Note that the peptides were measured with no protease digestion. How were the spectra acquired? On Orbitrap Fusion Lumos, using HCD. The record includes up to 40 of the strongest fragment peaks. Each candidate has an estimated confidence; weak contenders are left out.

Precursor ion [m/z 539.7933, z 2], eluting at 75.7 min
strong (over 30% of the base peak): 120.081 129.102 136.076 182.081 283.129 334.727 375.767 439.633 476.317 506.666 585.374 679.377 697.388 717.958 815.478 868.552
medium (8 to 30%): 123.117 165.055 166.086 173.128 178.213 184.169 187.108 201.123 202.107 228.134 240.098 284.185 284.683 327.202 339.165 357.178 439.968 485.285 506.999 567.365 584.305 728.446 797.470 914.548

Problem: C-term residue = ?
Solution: The residue is tyrosine (Y).

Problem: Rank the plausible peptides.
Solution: EQVINLVTY - confident, 99%

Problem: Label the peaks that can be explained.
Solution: 136.08 = imm. Y | 182.08 = y1 | 240.10 = b2-H2O | 283.13 = y2 | 327.20 = internal VIN | 339.17 = b3-H2O | 357.18 = b3 | 584.31 = b5 | 679.38 = b6-H2O | 697.39 = b6

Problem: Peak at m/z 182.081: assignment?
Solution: The signal at m/z 182.081 corresponds to y1, namely the last residue (Y), charge 1+.

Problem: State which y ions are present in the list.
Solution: y1 and y2.

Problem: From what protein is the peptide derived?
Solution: Sterile alpha motif domain-containing protein 9-like (SAMD9L, Q8IVG5), residues 779 to 787.